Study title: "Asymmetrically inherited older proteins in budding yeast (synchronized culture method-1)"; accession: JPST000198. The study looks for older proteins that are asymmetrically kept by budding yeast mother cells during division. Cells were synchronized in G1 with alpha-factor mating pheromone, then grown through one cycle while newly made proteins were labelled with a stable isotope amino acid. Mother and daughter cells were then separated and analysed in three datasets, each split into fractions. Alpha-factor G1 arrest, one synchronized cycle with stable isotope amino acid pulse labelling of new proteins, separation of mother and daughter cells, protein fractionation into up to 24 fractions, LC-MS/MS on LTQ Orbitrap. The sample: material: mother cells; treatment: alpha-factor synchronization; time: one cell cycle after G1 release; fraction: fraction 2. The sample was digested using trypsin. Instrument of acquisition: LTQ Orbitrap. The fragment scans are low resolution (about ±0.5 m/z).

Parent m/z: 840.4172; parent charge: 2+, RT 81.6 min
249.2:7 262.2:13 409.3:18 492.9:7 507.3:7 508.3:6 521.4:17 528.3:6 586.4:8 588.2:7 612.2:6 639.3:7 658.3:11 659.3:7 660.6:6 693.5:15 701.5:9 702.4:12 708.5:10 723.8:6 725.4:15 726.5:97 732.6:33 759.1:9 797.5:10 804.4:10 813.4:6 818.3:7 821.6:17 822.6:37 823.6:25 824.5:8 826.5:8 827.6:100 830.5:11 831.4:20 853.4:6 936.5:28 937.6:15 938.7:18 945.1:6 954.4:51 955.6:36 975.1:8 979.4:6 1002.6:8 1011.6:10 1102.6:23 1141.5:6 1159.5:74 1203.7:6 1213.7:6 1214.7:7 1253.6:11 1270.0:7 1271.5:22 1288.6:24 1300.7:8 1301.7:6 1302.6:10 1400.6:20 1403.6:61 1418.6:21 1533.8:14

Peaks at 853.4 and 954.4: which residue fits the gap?
With a residue mass of 101.0, threonine (T) matches the gap of 101.0.

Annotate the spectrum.
249.2 is a2, 521.4 is b4, 528.3 is y4, 693.5 is y12-H2O++, 702.4 is y12++, 708.5 is y6-H2O, 725.4 is b6, 726.5 is y6, 759.1 is y13++, 827.6 is y7, 831.4 is parent-H2O++, 853.4 is b7, 936.5 is b8-H2O, 937.6 is b8-H2O isotope, 938.7 is y8-NH3, 954.4 is b8, 955.6 is y8, 1102.6 is y9, 1141.5 is y10-H2O, 1159.5 is y10, 1288.6 is y11, 1403.6 is y12

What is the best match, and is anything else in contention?
1. YIDEGFQTPTLFDK[Label:13C(6)]: 0.99

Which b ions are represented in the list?
b4, b6, b7 and b8.

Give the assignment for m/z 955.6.
At m/z 955.6 the ion is y8, which denotes the last 8 residues (QTPTLFDK), charge 1+.